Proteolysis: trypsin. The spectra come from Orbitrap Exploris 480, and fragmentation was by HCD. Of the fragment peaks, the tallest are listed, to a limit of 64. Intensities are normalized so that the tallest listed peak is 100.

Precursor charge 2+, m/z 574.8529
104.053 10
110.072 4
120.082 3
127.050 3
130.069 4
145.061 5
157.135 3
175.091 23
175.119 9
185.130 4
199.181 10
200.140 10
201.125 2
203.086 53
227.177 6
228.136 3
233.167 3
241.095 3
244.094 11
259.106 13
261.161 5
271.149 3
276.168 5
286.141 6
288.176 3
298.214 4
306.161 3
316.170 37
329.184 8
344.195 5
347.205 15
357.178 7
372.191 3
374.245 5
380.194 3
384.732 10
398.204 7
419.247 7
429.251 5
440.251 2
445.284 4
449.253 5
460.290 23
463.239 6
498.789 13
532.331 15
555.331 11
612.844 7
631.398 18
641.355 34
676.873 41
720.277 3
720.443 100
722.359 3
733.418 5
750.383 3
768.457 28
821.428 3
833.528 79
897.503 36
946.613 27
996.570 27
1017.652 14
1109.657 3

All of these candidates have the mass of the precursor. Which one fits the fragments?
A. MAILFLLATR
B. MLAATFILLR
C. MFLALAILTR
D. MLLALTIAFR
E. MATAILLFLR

A fits best. Matched ions (b and y): 11 for A, 4 for B, 4 for C, 4 for D and 4 for E.

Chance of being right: 99%
Interpreted peaks: [(175.12, "y1"), (276.17, "y2"), (347.21, "y3"), (460.29, "y4"), (720.44, "y6"), (833.53, "y7"), (946.61, "y8"), (1017.65, "y9"), (203.09, "b2"), (316.17, "b3"), (429.25, "b4"), (175.09, "a2"), (288.18, "a3"), (157.14, "internal AI-CO"), (185.13, "internal AI"), (199.18, "internal IL-CO"), (227.18, "internal IL"), (233.17, "internal LF-CO"), (261.16, "internal LF"), (298.21, "internal AIL"), (374.25, "internal ILF"), (445.28, "internal AILF"), (104.05, "immonium M"), (120.08, "immonium F")]
Probably co-isolated: GSNLAGDIVEHVLLMR (3+, m/z 575.32): b2 145.06, b3 259.11, y2 306.16, b4 372.19, y3 419.25, y4 532.33, y5 631.40, y6 768.46, y7 897.50, y8 996.57, y9 1109.66